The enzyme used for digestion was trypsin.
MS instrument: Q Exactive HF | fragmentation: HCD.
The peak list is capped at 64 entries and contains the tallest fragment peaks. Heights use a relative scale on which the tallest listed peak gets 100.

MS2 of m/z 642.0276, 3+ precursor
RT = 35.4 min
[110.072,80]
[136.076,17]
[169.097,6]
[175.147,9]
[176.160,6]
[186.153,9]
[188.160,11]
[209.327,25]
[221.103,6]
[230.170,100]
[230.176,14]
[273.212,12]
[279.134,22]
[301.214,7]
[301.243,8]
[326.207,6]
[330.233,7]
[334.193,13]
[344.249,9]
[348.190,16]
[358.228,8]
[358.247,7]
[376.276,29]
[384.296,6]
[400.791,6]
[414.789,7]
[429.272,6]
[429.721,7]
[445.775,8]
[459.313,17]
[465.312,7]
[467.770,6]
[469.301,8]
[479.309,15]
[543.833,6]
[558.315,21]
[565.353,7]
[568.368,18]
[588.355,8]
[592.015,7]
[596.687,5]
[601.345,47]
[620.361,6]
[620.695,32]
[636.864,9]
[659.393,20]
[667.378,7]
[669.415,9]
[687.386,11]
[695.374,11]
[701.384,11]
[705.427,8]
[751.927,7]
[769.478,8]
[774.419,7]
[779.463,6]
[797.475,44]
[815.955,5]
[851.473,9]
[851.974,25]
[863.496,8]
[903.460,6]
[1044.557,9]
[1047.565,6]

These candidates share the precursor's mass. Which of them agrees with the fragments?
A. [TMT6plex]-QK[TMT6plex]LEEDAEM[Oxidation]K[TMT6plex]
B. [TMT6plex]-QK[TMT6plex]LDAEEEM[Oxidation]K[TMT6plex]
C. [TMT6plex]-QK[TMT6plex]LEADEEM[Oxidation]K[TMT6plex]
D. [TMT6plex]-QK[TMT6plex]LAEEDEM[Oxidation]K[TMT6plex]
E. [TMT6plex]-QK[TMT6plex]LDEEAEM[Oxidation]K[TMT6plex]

Select A ([TMT6plex]-QK[TMT6plex]LEEDAEM[Oxidation]K[TMT6plex]). The counts of b and y ions that match are 9 for A, 6 for B, 7 for C, 6 for D and 7 for E.

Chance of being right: 0.99
Marked peaks: tag ion = 230.17 | a1 = 330.23 | b1 = 358.23 | b2 2+ = 358.25 | y1 = 376.28 | b3 2+ = 414.79 | y2-CH4SO = 459.31 | b4 2+ = 479.31 | b5 2+ = 543.83 | y3-CH4SO = 588.36 | b6 2+ = 601.35 | p-CH4SO 3+ = 620.70 | b7 2+ = 636.86 | y4-CH4SO = 659.39 | b8 2+ = 701.38 | y5-CH4SO = 774.42 | y6-CH4SO = 903.46